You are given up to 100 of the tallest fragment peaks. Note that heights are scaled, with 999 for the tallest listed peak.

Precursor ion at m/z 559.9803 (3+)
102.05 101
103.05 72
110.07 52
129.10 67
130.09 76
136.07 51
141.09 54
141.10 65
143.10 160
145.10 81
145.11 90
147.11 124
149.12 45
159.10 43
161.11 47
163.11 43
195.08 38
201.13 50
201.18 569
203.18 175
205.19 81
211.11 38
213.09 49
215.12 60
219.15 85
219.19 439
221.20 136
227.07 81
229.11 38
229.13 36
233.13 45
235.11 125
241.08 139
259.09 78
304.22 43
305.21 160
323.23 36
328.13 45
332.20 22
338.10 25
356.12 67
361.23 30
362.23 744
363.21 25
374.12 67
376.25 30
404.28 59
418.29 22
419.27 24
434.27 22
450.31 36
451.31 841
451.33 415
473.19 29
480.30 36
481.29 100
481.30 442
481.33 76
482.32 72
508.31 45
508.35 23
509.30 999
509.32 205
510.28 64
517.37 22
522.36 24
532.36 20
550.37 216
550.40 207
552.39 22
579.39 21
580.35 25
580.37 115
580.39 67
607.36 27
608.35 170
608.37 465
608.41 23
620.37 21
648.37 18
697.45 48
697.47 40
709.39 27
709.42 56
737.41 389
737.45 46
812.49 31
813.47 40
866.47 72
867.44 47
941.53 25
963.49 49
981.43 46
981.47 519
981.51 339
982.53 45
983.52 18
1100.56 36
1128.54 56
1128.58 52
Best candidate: [+304.2054]-GFVEEDFVK[+304.2054] (high)
PTMs: an iTRAQ 8-plex tag on the N-terminus and an iTRAQ 8-plex tag on K9
Calculated mass: 1676.9235 Da
Mass error: -2.6 ppm
Bond coverage: 8 of 8
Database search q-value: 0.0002
Peaks accounted for:
451.31: y1 +K[+304.2054]
550.40: y2 +V
697.45: y3 +F
812.49: y4 +D
941.53: y5 +E
362.23: b1 +[+304.2054]-G
509.30: b2 +F
608.37: b3 +V
737.41: b4 +E
866.47: b5 +E
981.47: b6 +D
1128.54: b7 +F
963.49: b6-H2O
481.30: a2
580.37: a3
709.42: a4
1100.56: a7
241.08: int(EE-H2O)
259.09: int(EE)
473.19: int(VEED)
102.05: Imm-E
305.21: tag ion

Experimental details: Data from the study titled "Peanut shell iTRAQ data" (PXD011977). Organism of origin: Arachis hypogaea. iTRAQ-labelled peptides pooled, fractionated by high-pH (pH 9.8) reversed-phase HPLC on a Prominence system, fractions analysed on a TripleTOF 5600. Recorded for this sample: run type: fraction series; material: shell; extract: high-pH reversed-phase peptide fraction; itraq channels: mixed treatment conditions. Digested with trypsin. Note that the instrument was TripleTOF 5600.